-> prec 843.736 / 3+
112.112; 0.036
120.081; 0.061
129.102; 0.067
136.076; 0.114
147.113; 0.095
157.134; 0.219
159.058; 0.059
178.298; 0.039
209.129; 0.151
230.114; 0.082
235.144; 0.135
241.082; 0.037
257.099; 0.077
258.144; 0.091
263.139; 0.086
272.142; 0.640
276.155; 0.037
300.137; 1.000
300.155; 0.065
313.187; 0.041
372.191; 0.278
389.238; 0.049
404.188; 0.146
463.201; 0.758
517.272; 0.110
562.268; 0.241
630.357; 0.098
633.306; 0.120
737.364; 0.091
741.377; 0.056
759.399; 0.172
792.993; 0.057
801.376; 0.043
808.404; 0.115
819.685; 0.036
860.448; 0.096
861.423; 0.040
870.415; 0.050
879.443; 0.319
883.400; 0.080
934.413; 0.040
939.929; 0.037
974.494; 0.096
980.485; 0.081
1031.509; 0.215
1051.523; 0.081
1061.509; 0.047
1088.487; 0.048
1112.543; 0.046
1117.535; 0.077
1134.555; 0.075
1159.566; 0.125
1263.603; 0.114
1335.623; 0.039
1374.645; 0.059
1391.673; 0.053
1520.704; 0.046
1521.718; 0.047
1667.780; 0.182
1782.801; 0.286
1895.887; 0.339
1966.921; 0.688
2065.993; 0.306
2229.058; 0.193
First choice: IAQLEE[Carbamidomethyl]ELEEEQGNTELINDR
Confidence in the match: 0.35
Alternative assignments: IAQLE[Carbamidomethyl]EELEEEQGNTELINDR (confidence 0.30); anything else (confidence 0.35)
Localization is not certain.
Observed mass: 2528.186 Da
Explained peaks (top candidate): 404.19 [y3]; 517.27 [y4]; 630.36 [y5]; 759.40 [y6]; 860.45 [y7]; 974.49 [y8]; 1031.51 [y9]; 1159.57 [y10]; 313.19 [b3]; 741.38 [b6]; 870.42 [b7]; 1112.54 [b9]; 157.13 [a2]

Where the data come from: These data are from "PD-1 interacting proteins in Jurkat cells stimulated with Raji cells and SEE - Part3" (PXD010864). Source organism: Homo sapiens. Sample conditions: strain: Jurkat T cells with Raji B cells; material: cell lysate; extract: Strep-Tactin affinity purification of PD-1 complexes. The peptides result from digestion with trypsin. These spectra were measured on Orbitrap Fusion Lumos. Fragment peaks have been charge-reduced to 1+ wherever their charge could be determined.